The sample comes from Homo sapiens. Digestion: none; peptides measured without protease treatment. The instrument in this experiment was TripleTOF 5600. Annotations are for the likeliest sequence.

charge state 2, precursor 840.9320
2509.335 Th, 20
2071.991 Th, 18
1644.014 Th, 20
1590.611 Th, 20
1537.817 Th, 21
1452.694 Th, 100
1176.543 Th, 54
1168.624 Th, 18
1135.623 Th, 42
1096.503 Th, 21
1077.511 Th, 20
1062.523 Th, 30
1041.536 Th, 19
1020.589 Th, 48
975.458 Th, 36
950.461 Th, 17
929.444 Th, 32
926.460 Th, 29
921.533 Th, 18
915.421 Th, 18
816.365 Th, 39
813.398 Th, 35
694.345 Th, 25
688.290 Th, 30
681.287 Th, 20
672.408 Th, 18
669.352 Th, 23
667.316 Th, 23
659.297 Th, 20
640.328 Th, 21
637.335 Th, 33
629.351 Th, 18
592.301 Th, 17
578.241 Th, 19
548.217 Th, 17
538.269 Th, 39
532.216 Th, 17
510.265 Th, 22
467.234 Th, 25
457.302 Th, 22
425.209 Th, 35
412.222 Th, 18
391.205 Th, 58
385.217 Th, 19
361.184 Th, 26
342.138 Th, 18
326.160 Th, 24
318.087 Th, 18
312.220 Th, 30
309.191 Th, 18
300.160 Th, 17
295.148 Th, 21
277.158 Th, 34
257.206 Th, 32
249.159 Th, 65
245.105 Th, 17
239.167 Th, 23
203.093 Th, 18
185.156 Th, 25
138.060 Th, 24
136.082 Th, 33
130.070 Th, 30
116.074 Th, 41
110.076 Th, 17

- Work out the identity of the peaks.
  a2 249.159, b2 277.158, b3 391.205, b4 538.269, b5 637.335, b12++ 669.352, y13-NH3++ 694.345, b8 921.533, b9 1020.589, b10 1135.623, b13 1452.694

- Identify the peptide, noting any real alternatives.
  {"YLNFVKGVVDSDDLP": "high, 99%"}

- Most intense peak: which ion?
  The annotation at m/z 1452.694 is b13, which stands for the first 13 residues (YLNFVKGVVDSDD), charge 1+.

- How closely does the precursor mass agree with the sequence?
  m/z (calc) = 840.9276; error = +5.2 ppm.

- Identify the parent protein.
  Endoplasmin (HSP90B1, P14625), residues 429 to 443.